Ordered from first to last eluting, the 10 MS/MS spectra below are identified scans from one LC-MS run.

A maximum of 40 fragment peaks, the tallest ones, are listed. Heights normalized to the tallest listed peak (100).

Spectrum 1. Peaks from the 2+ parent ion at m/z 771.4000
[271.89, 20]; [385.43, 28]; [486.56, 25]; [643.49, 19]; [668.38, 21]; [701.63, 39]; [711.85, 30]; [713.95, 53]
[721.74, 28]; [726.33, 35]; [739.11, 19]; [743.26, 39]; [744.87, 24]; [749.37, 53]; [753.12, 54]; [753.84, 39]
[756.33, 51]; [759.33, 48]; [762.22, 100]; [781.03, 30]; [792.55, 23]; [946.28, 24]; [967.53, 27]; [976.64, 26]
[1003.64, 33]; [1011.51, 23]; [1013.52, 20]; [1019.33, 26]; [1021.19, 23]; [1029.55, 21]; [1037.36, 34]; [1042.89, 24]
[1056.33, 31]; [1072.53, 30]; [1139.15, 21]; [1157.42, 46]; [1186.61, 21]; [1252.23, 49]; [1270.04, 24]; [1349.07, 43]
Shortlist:
#1 GVQANDADATLTLPR	very likely, 90%
Theoretical neutral mass: 1540.7845 Da
Protein's organism: Eubacterium maltosivorans
Order not fixed by the main ion series: G1-A4, D6-L11, P14-R15
Peak identities:
[271.89, 20] <y2>; [385.43, 28] <y3>; [486.56, 25] <y4>; [643.49, 19] <?>; [668.38, 21] <?>; [701.63, 39] <?>; [711.85, 30] <?>; [713.95, 53] <?>
[721.74, 28] <?>; [726.33, 35] <?>; [739.11, 19] <?>; [743.26, 39] <?>; [744.87, 24] <?>; [749.37, 53] <?>; [753.12, 54] <?>; [753.84, 39] <?>
[756.33, 51] <?>; [759.33, 48] <?>; [762.22, 100] <parent-H2O++>; [781.03, 30] <?>; [792.55, 23] <?>; [946.28, 24] <?>; [967.53, 27] <?>; [976.64, 26] <?>
[1003.64, 33] <?>; [1011.51, 23] <?>; [1013.52, 20] <?>; [1019.33, 26] <?>; [1021.19, 23] <?>; [1029.55, 21] <?>; [1037.36, 34] <?>; [1042.89, 24] <?>
[1056.33, 31] <b11>; [1072.53, 30] <y10>; [1139.15, 21] <?>; [1157.42, 46] <b12>; [1186.61, 21] <y11>; [1252.23, 49] <?>; [1270.04, 24] <?>; [1349.07, 43] <?>

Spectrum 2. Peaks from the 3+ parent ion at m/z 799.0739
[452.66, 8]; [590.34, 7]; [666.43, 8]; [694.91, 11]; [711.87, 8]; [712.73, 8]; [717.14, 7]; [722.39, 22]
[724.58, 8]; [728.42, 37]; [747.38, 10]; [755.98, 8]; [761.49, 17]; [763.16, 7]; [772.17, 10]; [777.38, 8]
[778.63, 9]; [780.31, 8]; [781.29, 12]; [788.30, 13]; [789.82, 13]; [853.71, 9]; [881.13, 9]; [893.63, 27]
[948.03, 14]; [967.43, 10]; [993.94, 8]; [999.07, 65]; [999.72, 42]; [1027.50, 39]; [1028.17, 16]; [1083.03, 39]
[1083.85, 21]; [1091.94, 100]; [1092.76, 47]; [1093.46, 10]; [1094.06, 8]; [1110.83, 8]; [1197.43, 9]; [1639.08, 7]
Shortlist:
#1 IVEGPNPLM(+15.99)AELGAGGPATDVDKK	very likely, 90%
Theoretical neutral mass: 2394.2101 Da
Protein's organism: Eubacterium maltosivorans
Order not fixed by the main ion series: P5-N6, P7-L8, A10-K24
Peak identities:
[452.66, 8] <?>; [590.34, 7] <?>; [666.43, 8] <y20+++>; [694.91, 11] <?>; [711.87, 8] <?>; [712.73, 8] <?>; [717.14, 7] <?>; [722.39, 22] <?>
[724.58, 8] <b15-H2O++>; [728.42, 37] <y22+++>; [747.38, 10] <?>; [755.98, 8] <?>; [761.49, 17] <y23+++>; [763.16, 7] <?>; [772.17, 10] <?>; [777.38, 8] <?>
[778.63, 9] <?>; [780.31, 8] <?>; [781.29, 12] <?>; [788.30, 13] <y16++>; [789.82, 13] <?>; [853.71, 9] <?>; [881.13, 9] <?>; [893.63, 27] <y18++>
[948.03, 14] <?>; [967.43, 10] <b9>; [993.94, 8] <?>; [999.07, 65] <y20++>; [999.72, 42] <?>; [1027.50, 39] <y21++>; [1028.17, 16] <?>; [1083.03, 39] <y22-H2O++>
[1083.85, 21] <?>; [1091.94, 100] <y22++>; [1092.76, 47] <?>; [1093.46, 10] <?>; [1094.06, 8] <?>; [1110.83, 8] <?>; [1197.43, 9] <?>; [1639.08, 7] <?>

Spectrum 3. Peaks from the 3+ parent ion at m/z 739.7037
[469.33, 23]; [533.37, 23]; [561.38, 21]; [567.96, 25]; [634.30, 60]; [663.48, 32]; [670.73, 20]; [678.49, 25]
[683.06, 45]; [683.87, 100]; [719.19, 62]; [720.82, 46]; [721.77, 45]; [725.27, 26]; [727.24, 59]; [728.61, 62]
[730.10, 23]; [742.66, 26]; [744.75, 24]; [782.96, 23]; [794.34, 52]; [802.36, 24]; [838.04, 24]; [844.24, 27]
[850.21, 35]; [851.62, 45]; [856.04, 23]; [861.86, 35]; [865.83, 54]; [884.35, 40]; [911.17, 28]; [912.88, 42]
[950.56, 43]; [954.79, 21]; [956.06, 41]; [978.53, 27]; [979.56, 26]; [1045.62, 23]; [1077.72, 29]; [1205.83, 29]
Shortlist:
#1 GEILTGRENILAVSEEEDSR	very likely, 90%
Theoretical neutral mass: 2216.0921 Da
Protein's organism: Eubacterium maltosivorans
Order not fixed by the main ion series: E2-I10, L11-A12, S14-D18, S19-R20
Peak identities:
[469.33, 23] <?>; [533.37, 23] <b10-H2O++>; [561.38, 21] <?>; [567.96, 25] <y10++>; [634.30, 60] <?>; [663.48, 32] <?>; [670.73, 20] <?>; [678.49, 25] <?>
[683.06, 45] <?>; [683.87, 100] <b13++>; [719.19, 62] <?>; [720.82, 46] <y19+++>; [721.77, 45] <?>; [725.27, 26] <?>; [727.24, 59] <?>; [728.61, 62] <?>
[730.10, 23] <?>; [742.66, 26] <?>; [744.75, 24] <?>; [782.96, 23] <b15-H2O++>; [794.34, 52] <?>; [802.36, 24] <?>; [838.04, 24] <?>; [844.24, 27] <?>
[850.21, 35] <?>; [851.62, 45] <y7>; [856.04, 23] <?>; [861.86, 35] <?>; [865.83, 54] <?>; [884.35, 40] <?>; [911.17, 28] <?>; [912.88, 42] <?>
[950.56, 43] <y8>; [954.79, 21] <?>; [956.06, 41] <?>; [978.53, 27] <b18++>; [979.56, 26] <?>; [1045.62, 23] <?>; [1077.72, 29] <?>; [1205.83, 29] <?>

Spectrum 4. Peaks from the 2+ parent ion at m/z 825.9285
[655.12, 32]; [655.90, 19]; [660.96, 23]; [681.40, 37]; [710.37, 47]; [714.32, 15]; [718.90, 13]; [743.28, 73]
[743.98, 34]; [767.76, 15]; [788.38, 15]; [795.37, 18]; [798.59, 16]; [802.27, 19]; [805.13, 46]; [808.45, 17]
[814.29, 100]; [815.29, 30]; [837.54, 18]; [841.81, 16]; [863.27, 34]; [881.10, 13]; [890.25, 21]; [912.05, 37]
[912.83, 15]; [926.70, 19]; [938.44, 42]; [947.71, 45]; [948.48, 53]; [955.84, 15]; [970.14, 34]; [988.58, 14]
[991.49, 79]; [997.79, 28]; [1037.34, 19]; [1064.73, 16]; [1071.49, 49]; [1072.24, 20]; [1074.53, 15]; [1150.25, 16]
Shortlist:
#1 ALIANMVTGVSNGFEK	very likely, 90%
Theoretical neutral mass: 1649.8447 Da
Protein's organism: Eubacterium maltosivorans
Order not fixed by the main ion series: A1-M6, G9-V10, S11-K16
Peak identities:
[655.12, 32] <?>; [655.90, 19] <?>; [660.96, 23] <?>; [681.40, 37] <y6>; [710.37, 47] <?>; [714.32, 15] <?>; [718.90, 13] <?>; [743.28, 73] <?>
[743.98, 34] <?>; [767.76, 15] <?>; [788.38, 15] <?>; [795.37, 18] <?>; [798.59, 16] <?>; [802.27, 19] <?>; [805.13, 46] <?>; [808.45, 17] <?>
[814.29, 100] <b8>; [815.29, 30] <b8 M+1>; [837.54, 18] <y8>; [841.81, 16] <?>; [863.27, 34] <?>; [881.10, 13] <?>; [890.25, 21] <?>; [912.05, 37] <?>
[912.83, 15] <?>; [926.70, 19] <?>; [938.44, 42] <y9>; [947.71, 45] <?>; [948.48, 53] <?>; [955.84, 15] <?>; [970.14, 34] <?>; [988.58, 14] <?>
[991.49, 79] <?>; [997.79, 28] <?>; [1037.34, 19] <y10>; [1064.73, 16] <?>; [1071.49, 49] <?>; [1072.24, 20] <?>; [1074.53, 15] <?>; [1150.25, 16] <?>

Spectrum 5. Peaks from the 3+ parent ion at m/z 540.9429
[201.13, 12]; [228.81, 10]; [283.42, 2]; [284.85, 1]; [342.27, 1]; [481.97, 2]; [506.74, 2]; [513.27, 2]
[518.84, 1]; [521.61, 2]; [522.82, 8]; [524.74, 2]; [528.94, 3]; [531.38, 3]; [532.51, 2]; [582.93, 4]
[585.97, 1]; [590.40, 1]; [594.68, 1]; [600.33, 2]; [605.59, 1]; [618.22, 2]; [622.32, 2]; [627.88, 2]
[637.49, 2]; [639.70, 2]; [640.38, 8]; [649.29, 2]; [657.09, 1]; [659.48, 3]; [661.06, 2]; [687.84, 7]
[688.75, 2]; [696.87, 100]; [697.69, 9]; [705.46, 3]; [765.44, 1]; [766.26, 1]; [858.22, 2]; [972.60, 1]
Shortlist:
#1 DILDAMEKDSGVSLK	near certain, 99%
Theoretical neutral mass: 1619.8076 Da
Protein's organism: Eubacterium maltosivorans
Order not fixed by the main ion series: D1-I2, A5-M6, E7-K8, D9-K15
Peak identities:
[201.13, 12] <a2>; [228.81, 10] <?>; [283.42, 2] <?>; [284.85, 1] <?>; [342.27, 1] <?>; [481.97, 2] <?>; [506.74, 2] <?>; [513.27, 2] <?>
[518.84, 1] <?>; [521.61, 2] <?>; [522.82, 8] <?>; [524.74, 2] <?>; [528.94, 3] <?>; [531.38, 3] <?>; [532.51, 2] <?>; [582.93, 4] <y11++>
[585.97, 1] <?>; [590.40, 1] <?>; [594.68, 1] <?>; [600.33, 2] <?>; [605.59, 1] <?>; [618.22, 2] <?>; [622.32, 2] <?>; [627.88, 2] <?>
[637.49, 2] <?>; [639.70, 2] <?>; [640.38, 8] <y12++>; [649.29, 2] <?>; [657.09, 1] <?>; [659.48, 3] <b6>; [661.06, 2] <?>; [687.84, 7] <y13-H2O++>
[688.75, 2] <?>; [696.87, 100] <y13++>; [697.69, 9] <?>; [705.46, 3] <y7>; [765.44, 1] <?>; [766.26, 1] <?>; [858.22, 2] <?>; [972.60, 1] <?>

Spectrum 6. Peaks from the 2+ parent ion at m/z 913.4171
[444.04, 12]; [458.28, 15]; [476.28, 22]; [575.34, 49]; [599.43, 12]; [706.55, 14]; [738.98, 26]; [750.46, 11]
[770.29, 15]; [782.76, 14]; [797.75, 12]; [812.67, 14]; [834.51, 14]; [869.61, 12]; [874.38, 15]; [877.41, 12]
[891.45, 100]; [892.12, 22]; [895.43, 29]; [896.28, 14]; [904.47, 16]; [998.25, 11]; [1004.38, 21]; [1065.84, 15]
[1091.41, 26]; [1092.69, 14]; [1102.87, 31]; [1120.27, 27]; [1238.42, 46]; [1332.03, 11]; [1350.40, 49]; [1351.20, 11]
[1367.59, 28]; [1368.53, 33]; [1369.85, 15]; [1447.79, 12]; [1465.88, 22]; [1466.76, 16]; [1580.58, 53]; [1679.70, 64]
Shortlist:
#1 IMDVEM(+15.99)SLGQMVDDVK	near certain, 99%
Theoretical neutral mass: 1824.8308 Da
Protein's organism: Eubacterium maltosivorans
Order not fixed by the main ion series: I1-V4
Peak identities:
[444.04, 12] <?>; [458.28, 15] <y4-H2O>; [476.28, 22] <y4>; [575.34, 49] <y5>; [599.43, 12] <?>; [706.55, 14] <y6>; [738.98, 26] <?>; [750.46, 11] <?>
[770.29, 15] <?>; [782.76, 14] <?>; [797.75, 12] <?>; [812.67, 14] <?>; [834.51, 14] <y7>; [869.61, 12] <?>; [874.38, 15] <y8-NH3>; [877.41, 12] <?>
[891.45, 100] <y8>; [892.12, 22] <?>; [895.43, 29] <?>; [896.28, 14] <?>; [904.47, 16] <parent-H2O++>; [998.25, 11] <?>; [1004.38, 21] <y9>; [1065.84, 15] <?>
[1091.41, 26] <y10>; [1092.69, 14] <?>; [1102.87, 31] <?>; [1120.27, 27] <b10>; [1238.42, 46] <y11>; [1332.03, 11] <?>; [1350.40, 49] <b12>; [1351.20, 11] <b12 M+1>
[1367.59, 28] <y12>; [1368.53, 33] <?>; [1369.85, 15] <?>; [1447.79, 12] <?>; [1465.88, 22] <?>; [1466.76, 16] <?>; [1580.58, 53] <b14>; [1679.70, 64] <b15>

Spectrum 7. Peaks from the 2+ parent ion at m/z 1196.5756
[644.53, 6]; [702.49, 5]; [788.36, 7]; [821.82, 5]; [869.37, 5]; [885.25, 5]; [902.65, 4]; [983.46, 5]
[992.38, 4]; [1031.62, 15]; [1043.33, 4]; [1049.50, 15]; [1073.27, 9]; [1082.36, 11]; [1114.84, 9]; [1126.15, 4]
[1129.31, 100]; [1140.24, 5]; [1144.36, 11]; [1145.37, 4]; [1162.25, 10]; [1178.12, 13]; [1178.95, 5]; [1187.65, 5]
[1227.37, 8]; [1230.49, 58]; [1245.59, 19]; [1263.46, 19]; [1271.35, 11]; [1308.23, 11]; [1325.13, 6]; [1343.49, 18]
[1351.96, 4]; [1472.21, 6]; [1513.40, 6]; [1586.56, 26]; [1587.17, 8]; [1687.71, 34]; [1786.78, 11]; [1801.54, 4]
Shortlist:
#1 LDTGNGFTGGEITPYYDSLLMK	very likely, 90%
Theoretical neutral mass: 2391.1304 Da
Protein's organism: Eubacterium maltosivorans
Order not fixed by the main ion series: T3-F7, G9-E11, P14-Y15, Y16-D17, S18-K22
Peak identities:
[644.53, 6] <?>; [702.49, 5] <?>; [788.36, 7] <b8-H2O>; [821.82, 5] <?>; [869.37, 5] <y7>; [885.25, 5] <?>; [902.65, 4] <?>; [983.46, 5] <?>
[992.38, 4] <?>; [1031.62, 15] <?>; [1043.33, 4] <?>; [1049.50, 15] <b11>; [1073.27, 9] <?>; [1082.36, 11] <y20++>; [1114.84, 9] <?>; [1126.15, 4] <?>
[1129.31, 100] <y9>; [1140.24, 5] <y21++>; [1144.36, 11] <b12-H2O>; [1145.37, 4] <?>; [1162.25, 10] <b12>; [1178.12, 13] <?>; [1178.95, 5] <?>; [1187.65, 5] <parent-H2O++>
[1227.37, 8] <?>; [1230.49, 58] <y10>; [1245.59, 19] <b13-H2O>; [1263.46, 19] <b13>; [1271.35, 11] <?>; [1308.23, 11] <?>; [1325.13, 6] <?>; [1343.49, 18] <y11 or b14-NH3>
[1351.96, 4] <?>; [1472.21, 6] <?>; [1513.40, 6] <?>; [1586.56, 26] <y14>; [1587.17, 8] <?>; [1687.71, 34] <y15>; [1786.78, 11] <?>; [1801.54, 4] <b17>

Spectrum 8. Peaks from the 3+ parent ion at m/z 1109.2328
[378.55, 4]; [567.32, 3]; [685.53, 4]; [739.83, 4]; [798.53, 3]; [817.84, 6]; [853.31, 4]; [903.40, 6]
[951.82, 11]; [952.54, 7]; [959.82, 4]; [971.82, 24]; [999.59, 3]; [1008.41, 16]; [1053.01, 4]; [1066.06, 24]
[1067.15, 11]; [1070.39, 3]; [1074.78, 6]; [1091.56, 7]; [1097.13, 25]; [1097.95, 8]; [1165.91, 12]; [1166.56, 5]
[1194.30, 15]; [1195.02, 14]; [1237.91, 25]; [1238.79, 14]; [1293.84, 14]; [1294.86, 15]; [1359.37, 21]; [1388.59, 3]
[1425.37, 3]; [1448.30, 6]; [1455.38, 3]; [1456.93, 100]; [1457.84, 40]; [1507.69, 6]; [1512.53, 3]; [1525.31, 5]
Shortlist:
#1 AGPSTPVEISGLSDIPVAGDDFIVLENEKEAR	very likely, 90%
Theoretical neutral mass: 3324.6725 Da
Protein's organism: Eubacterium maltosivorans
Order not fixed by the main ion series: A1-S4, P6-I9, S13-D14, V17-A18, G19-R32
Peak identities:
[378.55, 4] <?>; [567.32, 3] <?>; [685.53, 4] <?>; [739.83, 4] <y20+++>; [798.53, 3] <?>; [817.84, 6] <y14++>; [853.31, 4] <?>; [903.40, 6] <y16++>
[951.82, 11] <y17++>; [952.54, 7] <?>; [959.82, 4] <?>; [971.82, 24] <y27+++>; [999.59, 3] <?>; [1008.41, 16] <y18++>; [1053.01, 4] <?>; [1066.06, 24] <?>
[1067.15, 11] <?>; [1070.39, 3] <?>; [1074.78, 6] <?>; [1091.56, 7] <b12-H2O>; [1097.13, 25] <?>; [1097.95, 8] <?>; [1165.91, 12] <y21++>; [1166.56, 5] <?>
[1194.30, 15] <y22++>; [1195.02, 14] <?>; [1237.91, 25] <y23++>; [1238.79, 14] <?>; [1293.84, 14] <y24++ or b14-H2O>; [1294.86, 15] <?>; [1359.37, 21] <?>; [1388.59, 3] <?>
[1425.37, 3] <?>; [1448.30, 6] <?>; [1455.38, 3] <?>; [1456.93, 100] <y27++>; [1457.84, 40] <?>; [1507.69, 6] <y28++>; [1512.53, 3] <?>; [1525.31, 5] <?>

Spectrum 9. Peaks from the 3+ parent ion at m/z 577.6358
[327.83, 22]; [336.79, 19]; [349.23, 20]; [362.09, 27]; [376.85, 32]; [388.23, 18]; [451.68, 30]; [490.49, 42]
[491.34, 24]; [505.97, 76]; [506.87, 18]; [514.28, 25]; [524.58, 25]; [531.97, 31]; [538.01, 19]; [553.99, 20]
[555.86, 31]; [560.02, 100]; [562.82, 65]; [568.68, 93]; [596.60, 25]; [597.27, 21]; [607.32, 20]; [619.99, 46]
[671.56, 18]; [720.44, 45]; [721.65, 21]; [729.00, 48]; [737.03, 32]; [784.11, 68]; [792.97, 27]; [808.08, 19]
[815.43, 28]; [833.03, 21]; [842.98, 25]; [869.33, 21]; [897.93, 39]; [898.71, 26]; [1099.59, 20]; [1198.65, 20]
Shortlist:
#1 IQVEDIEALLNMSQK	very likely, 90%
Theoretical neutral mass: 1729.8920 Da
Protein's organism: Eubacterium maltosivorans
Order not fixed by the main ion series: I1-L9
Peak identities:
[327.83, 22] <?>; [336.79, 19] <?>; [349.23, 20] <?>; [362.09, 27] <y3>; [376.85, 32] <?>; [388.23, 18] <?>; [451.68, 30] <?>; [490.49, 42] <?>
[491.34, 24] <?>; [505.97, 76] <?>; [506.87, 18] <?>; [514.28, 25] <?>; [524.58, 25] <?>; [531.97, 31] <?>; [538.01, 19] <?>; [553.99, 20] <b10-H2O++>
[555.86, 31] <?>; [560.02, 100] <?>; [562.82, 65] <b10++>; [568.68, 93] <?>; [596.60, 25] <?>; [597.27, 21] <?>; [607.32, 20] <y5>; [619.99, 46] <b11++>
[671.56, 18] <?>; [720.44, 45] <y6>; [721.65, 21] <?>; [729.00, 48] <b13++>; [737.03, 32] <?>; [784.11, 68] <b14-H2O++>; [792.97, 27] <b14++>; [808.08, 19] <?>
[815.43, 28] <?>; [833.03, 21] <?>; [842.98, 25] <?>; [869.33, 21] <?>; [897.93, 39] <?>; [898.71, 26] <?>; [1099.59, 20] <?>; [1198.65, 20] <?>

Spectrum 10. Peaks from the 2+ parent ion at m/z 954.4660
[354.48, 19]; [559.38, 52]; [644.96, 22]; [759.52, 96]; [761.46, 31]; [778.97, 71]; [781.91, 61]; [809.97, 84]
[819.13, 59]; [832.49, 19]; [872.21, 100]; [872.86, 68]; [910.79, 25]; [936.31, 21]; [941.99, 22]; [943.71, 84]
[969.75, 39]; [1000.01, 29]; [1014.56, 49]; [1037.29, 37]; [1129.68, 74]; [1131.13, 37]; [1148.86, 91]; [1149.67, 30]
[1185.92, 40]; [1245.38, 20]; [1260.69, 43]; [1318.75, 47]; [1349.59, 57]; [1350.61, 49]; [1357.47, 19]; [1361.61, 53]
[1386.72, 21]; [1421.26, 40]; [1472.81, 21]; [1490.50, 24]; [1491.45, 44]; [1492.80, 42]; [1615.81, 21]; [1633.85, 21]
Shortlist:
#1 DGVFQTMDAAIEAAAAAQK	near certain, 99%
Theoretical neutral mass: 1906.9095 Da
Protein's organism: Eubacterium maltosivorans
Order not fixed by the main ion series: D1-V3, F4-Q5, E12-A13, Q18-K19
Peak identities:
[354.48, 19] <?>; [559.38, 52] <y6>; [644.96, 22] <?>; [759.52, 96] <y8>; [761.46, 31] <b7-H2O>; [778.97, 71] <?>; [781.91, 61] <?>; [809.97, 84] <?>
[819.13, 59] <y16++>; [832.49, 19] <?>; [872.21, 100] <y9>; [872.86, 68] <?>; [910.79, 25] <?>; [936.31, 21] <?>; [941.99, 22] <?>; [943.71, 84] <y10>
[969.75, 39] <?>; [1000.01, 29] <?>; [1014.56, 49] <y11>; [1037.29, 37] <?>; [1129.68, 74] <y12>; [1131.13, 37] <?>; [1148.86, 91] <?>; [1149.67, 30] <?>
[1185.92, 40] <?>; [1245.38, 20] <?>; [1260.69, 43] <y13>; [1318.75, 47] <?>; [1349.59, 57] <b13>; [1350.61, 49] <b13 M+1>; [1357.47, 19] <?>; [1361.61, 53] <y14>
[1386.72, 21] <?>; [1421.26, 40] <?>; [1472.81, 21] <y15-NH3>; [1490.50, 24] <?>; [1491.45, 44] <?>; [1492.80, 42] <?>; [1615.81, 21] <b17-H2O>; [1633.85, 21] <b17>

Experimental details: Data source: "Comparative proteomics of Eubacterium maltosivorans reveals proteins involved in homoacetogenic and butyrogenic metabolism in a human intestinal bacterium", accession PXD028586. Organism(s): Eubacterium maltosivorans. Eubacterium maltosivorans, a human intestinal acetogen, was grown on lactate plus acetate, on H2/CO2, or on glucose to find proteins involved in lactate use and in the Wood-Ljungdahl pathway. Cell proteomes from each growth condition (three biological replicates each) were compared. Sample conditions: material: cells; time: late exponential phase. Digested with trypsin. Precursors were fragmented using CID; instrument: LTQ Orbitrap. Low-resolution MS/MS; allow 0.5 m/z on fragment masses.